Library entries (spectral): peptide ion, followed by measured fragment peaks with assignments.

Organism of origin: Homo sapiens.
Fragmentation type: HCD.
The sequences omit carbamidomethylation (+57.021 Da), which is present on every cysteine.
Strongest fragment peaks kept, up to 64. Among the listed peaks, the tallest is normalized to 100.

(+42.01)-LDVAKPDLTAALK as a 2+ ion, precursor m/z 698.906
(104.053, 28.66); (120.081, 24.08); (128.107, 20.96) a1;
(129.102, 100.00) y1-18; (130.086, 24.16) y1-17; (136.076, 54.20);
(147.113, 46.80) y1; (156.102, 32.96) b1; (175.118, 4.13);
(187.107, 14.60) DV-28 internal; (198.087, 6.21); (200.139, 32.45) AK internal;
(201.123, 6.00); (213.087, 7.62) PD internal; (215.103, 8.36) DV internal;
(216.098, 4.50); (242.186, 5.29) y2-18; (244.128, 5.18) TAA internal;
(244.165, 17.76); (260.197, 30.40) y2; (271.128, 57.18) b2;
(273.127, 8.67); (275.139, 12.67); (326.170, 11.21) PDL internal;
(331.233, 11.91) y3; (342.202, 33.37) a3; (357.213, 4.38) y7-18^2;
(370.197, 66.94) b3; (402.270, 9.25) y4; (409.206, 4.64);
(410.240, 5.05); (427.217, 6.11) PDLT internal; (428.250, 17.04);
(429.245, 4.37); (438.200, 10.41); (441.234, 15.94) b4;
(470.204, 6.37); (478.793, 6.72) y9^2; (480.245, 4.54);
(489.266, 4.62) b9-18^2; (498.259, 5.93); (503.320, 6.82) y5;
(511.286, 5.09); (524.784, 5.02) b10-18^2; (541.297, 5.53);
(551.281, 6.57); (569.291, 20.90) PDLTAA internal; (575.282, 4.12);
(608.335, 5.22); (616.403, 12.19) y6; (621.857, 4.63);
(626.350, 4.17); (664.366, 5.62); (682.379, 5.83);
(761.388, 9.34); (768.418, 4.66); (810.473, 8.94) y8-18;
(828.481, 89.11) y8; (844.455, 8.25); (908.454, 7.06);
(956.575, 17.93) y9; (977.527, 7.20) b9-18; (1027.615, 25.29) y10;
(1126.677, 4.45) y11
Probability correct: 99%

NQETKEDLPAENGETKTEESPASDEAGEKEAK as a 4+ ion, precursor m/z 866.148
(129.102, 84.46) y1-18; (130.086, 15.75) y1-17; (132.077, 37.61);
(141.102, 24.33) PA-28 internal; (147.113, 22.66) y1; (157.097, 14.67);
(169.097, 33.52) PA internal; (203.067, 14.94) SD internal; (218.150, 59.92) y2;
(226.082, 30.79) b2-17; (230.150, 18.08) TK internal; (231.098, 15.02) ET internal;
(240.134, 17.20); (243.109, 81.01) b2; (245.077, 24.12) ED internal;
(256.130, 14.22) SPA internal; (258.109, 14.25) QE internal; (298.140, 25.91) PAE internal;
(329.182, 16.42) y3-18; (347.193, 22.64) y3; (371.157, 26.64) PASD internal;
(372.151, 34.59) b3; (412.182, 14.97) PAEN internal; (447.173, 14.95) TEES internal;
(456.172, 16.13) b4-17; (471.714, 14.37); (473.199, 27.26) b4;
(475.287, 30.84) y4; (520.215, 14.12); (523.271, 66.32);
(532.250, 37.97) y10^2; (586.281, 13.91); (587.305, 19.72) y5-17;
(604.333, 15.34) y5; (616.296, 45.25) y12^2; (630.359, 14.98);
(659.810, 17.30) y13^2; (661.352, 100.00) y6; (715.326, 17.59) b19^3;
(725.342, 13.27); (730.340, 17.46) b6; (732.390, 76.46) y7;
(802.903, 13.47); (817.397, 35.66); (828.860, 13.61);
(845.365, 55.17) b7; (861.436, 44.80) y8; (930.457, 13.95) a8;
(941.423, 20.97) b8-17; (958.449, 74.71) b8; (976.465, 37.58) y9;
(1063.486, 61.83) y10; (1108.002, 15.56); (1116.005, 16.20) b20^2;
(1126.539, 17.13) b10; (1134.528, 31.86) y11; (1168.524, 13.37) y22^2;
(1186.523, 19.73); (1197.579, 24.41); (1231.580, 47.72) y12;
(1253.071, 23.34); (1318.614, 27.84) y13; (1538.660, 13.68) b14-17;
(1677.755, 17.10) y16
Probability correct: 99%

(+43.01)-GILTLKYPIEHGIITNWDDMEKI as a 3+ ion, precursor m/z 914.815
(124.087, 18.22); (129.102, 78.30); (130.065, 4.54);
(147.113, 5.33); (159.092, 10.03) imm(W); (175.119, 7.31);
(186.124, 14.57) a2; (187.144, 6.02) LT-28 internal; (197.129, 4.29) LT-18 internal;
(214.119, 52.33) b2; (215.139, 11.85) LT internal; (240.134, 30.86) EK-18 internal;
(242.186, 8.32) y2-18; (243.171, 5.94) y2-17; (258.145, 6.37) EK internal;
(260.197, 37.93) y2; (299.208, 4.35) a3; (310.213, 5.59);
(327.203, 33.67) b3; (367.235, 7.11); (371.230, 7.68) y3-18;
(385.245, 4.97) GIIT internal; (410.240, 47.79) b4-18; (411.223, 4.11);
(428.251, 23.76) b4; (469.255, 8.41); (470.259, 13.40);
(491.262, 4.85); (506.297, 8.18) TLKY internal; (520.278, 6.09) y4;
(523.323, 16.27) b5-18; (531.184, 4.17) NWDD internal; (635.305, 5.36) y5;
(654.322, 5.95); (690.390, 7.96); (732.932, 5.35);
(760.433, 6.66); (796.469, 5.04) b14^2; (832.493, 8.00) b7;
(837.979, 5.66) b15-18^2; (870.454, 5.68); (871.458, 83.67);
(895.504, 4.86) b16-17^2; (897.436, 100.00); (904.013, 9.39) b16^2;
(923.496, 5.70); (955.971, 12.40) y16^2; (1037.501, 7.68) y17^2;
(1050.457, 4.16) y8; (1054.566, 4.23) b18^2; (1101.547, 7.14) y18^2;
(1112.078, 7.82) b19^2; (1151.508, 5.85) y9; (1158.590, 4.76);
(1209.115, 5.97); (1250.567, 6.86); (1391.653, 7.49);
(1420.680, 10.29); (1439.697, 4.41); (1554.732, 6.55) y13-17;
(1571.753, 5.67) y13; (1652.759, 4.92); (1814.804, 4.18);
(1910.930, 4.52) y16
Probability correct: 99%